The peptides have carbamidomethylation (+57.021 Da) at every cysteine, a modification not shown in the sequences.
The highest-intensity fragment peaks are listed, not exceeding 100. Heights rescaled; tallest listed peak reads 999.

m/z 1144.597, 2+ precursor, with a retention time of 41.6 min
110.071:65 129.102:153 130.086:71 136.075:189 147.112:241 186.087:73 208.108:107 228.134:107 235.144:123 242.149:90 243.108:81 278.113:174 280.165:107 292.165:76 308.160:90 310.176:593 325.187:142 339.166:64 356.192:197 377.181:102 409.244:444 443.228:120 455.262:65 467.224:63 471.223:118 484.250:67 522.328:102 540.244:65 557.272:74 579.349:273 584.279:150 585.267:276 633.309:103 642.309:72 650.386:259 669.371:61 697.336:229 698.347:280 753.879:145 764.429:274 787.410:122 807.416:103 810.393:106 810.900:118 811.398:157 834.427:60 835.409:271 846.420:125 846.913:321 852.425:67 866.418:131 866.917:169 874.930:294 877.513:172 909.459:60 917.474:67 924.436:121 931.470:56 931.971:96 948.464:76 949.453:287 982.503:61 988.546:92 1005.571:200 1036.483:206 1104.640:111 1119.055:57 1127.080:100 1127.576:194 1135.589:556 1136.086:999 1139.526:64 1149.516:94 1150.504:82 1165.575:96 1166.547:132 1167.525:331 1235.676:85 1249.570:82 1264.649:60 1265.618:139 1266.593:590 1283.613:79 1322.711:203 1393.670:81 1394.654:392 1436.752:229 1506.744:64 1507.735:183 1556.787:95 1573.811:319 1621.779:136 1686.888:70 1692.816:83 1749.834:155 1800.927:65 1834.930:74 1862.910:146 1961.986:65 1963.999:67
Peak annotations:
  147.112 y1 +K
  310.176 y2 +Y
  409.244 y3 +V
  522.328 y4 +I
  579.349 y5 +G
  650.386 y6 +A
  764.429 y7 +N
  877.513 y8 +L
  1005.571 y9 +Q
  1104.640 y10 +V
  1235.676 y11 +M
  1322.711 y12 +S
  1436.752 y13 +N
  1573.811 y14 +H
  787.410 y14(2+)
  1686.888 y15 +I
  1800.927 y16 +N
  1963.999 y17 +Y
  982.503 y17(2+)
  325.187 b3 +QPV
  1283.613 b11
  642.309 b11(2+)
  129.102 y1-18
  130.086 y1-17
  292.165 y2-18
  988.546 y9-17
  1556.787 y14-17
  208.108 b2-18
  308.160 b3-17
  471.223 b4-17
  584.279 b5-18
  585.267 b5-17
  698.347 b6-17
  834.427 b7-18
  835.409 b7-17
  948.464 b8-18
  949.453 b8-17
  1036.483 b9-17
  1166.547 b10-18
  1167.525 b10-17
  1265.618 b11-18
  1266.593 b11-17
  633.309 b11-18(2+)
  1393.670 b12-18
  1394.654 b12-17
  697.336 b12-18(2+)
  1506.744 b13-18
  1507.735 b13-17
  753.879 b13-18(2+)
  1621.779 b14-17
  810.900 b14-18(2+)
  811.398 b14-17(2+)
  1692.816 b15-17
  846.420 b15-18(2+)
  846.913 b15-17(2+)
  1749.834 b16-17
  874.930 b16-18(2+)
  1862.910 b17-17
  931.470 b17-18(2+)
  931.971 b17-17(2+)
  1961.986 b18-17
  1135.589 p-18(2+)
  1136.086 p-17(2+)
  186.087 internal-NA
  228.134 internal-NI
  242.149 internal-QL
  243.108 internal-NAG
  278.113 internal-YN
  356.192 internal-QLN
  377.181 internal-VYN
  455.262 internal-VQLN
  110.071 immonium H
  136.075 immonium Y
Possible sequences:
- QPVYNIHNSMVQLNAGIVYK: secure
PTMs: none
Molecular formula: C103H162N28O29S
Monoisotopic mass: 2287.1783 Da
Precursor neutral mass: 2287.179 Da

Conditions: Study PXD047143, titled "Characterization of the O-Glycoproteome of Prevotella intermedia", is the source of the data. The analysed material came from Prevotella intermedia ATCC 25611 = DSM 20706. Recorded for this sample: strain: ATCC 25611. Peptides were generated by digestion with trypsin. The mass spectrometer was Orbitrap Fusion Lumos.